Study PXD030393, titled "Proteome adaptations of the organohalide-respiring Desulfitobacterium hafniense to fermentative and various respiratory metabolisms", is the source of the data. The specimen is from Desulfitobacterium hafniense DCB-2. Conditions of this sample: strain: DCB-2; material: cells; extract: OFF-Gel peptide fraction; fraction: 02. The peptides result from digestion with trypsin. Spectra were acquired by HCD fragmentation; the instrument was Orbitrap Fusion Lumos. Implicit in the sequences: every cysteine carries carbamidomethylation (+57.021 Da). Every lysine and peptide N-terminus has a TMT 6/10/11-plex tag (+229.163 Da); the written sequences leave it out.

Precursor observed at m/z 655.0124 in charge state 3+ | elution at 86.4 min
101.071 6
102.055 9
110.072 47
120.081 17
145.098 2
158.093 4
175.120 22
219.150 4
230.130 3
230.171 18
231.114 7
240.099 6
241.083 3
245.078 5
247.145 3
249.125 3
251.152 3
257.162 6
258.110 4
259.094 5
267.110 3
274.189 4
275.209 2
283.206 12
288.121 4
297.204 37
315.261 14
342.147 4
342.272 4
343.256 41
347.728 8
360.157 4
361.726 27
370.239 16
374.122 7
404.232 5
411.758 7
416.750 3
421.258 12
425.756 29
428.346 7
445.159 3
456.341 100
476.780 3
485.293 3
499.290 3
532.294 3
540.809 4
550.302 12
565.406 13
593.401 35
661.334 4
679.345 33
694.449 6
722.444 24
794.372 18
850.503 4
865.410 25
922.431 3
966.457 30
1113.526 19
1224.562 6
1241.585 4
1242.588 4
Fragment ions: 175.120 y1, 274.189 y2, 421.258 y3, 550.302 y4, 679.345 y5, 794.372 y6, 865.410 y7, 966.457 y8, 1113.526 y9, 1241.585 y10, 343.256 b1, 456.341 b2, 593.401 b3, 297.204 b3(2+), 722.444 b4, 361.726 b4(2+), 850.503 b5, 425.756 b5(2+), 499.290 b6(2+), 158.093 y1-NH3, 257.162 y2-NH3, 404.232 y3-NH3, 532.294 y4-H2O, 661.334 y5-H2O, 1224.562 y10-NH3, 416.750 b5-H2O(2+), 540.809 b7-H2O(2+), 315.261 a1, 428.346 a2, 565.406 a3, 694.449 a4, 219.150 int FV-CO, 231.114 int FT-H2O, 240.099 int EQ-H2O, 241.083 int EE-H2O, 245.078 int DE, 247.145 int FV, 249.125 int FT, 251.152 int LH, 258.110 int EQ, 259.094 int EE, 267.110 int HE, 288.121 int TAD, 374.122 int DEE, 445.159 int ADEE, 101.071 Q immonium, 102.055 E immonium, 110.072 H immonium, 120.081 F immonium, 230.171 tag ion, 1242.588 y10 13C
Top hit: ILHEQFTADEEFVR (99%)
Modifications: only the fixed ones
Formula: C86[13C]4H136N21[15N]O27
Monoisotopic mass: 1962.0050 Da
Explained intensity: 91%
Order taken from the database: none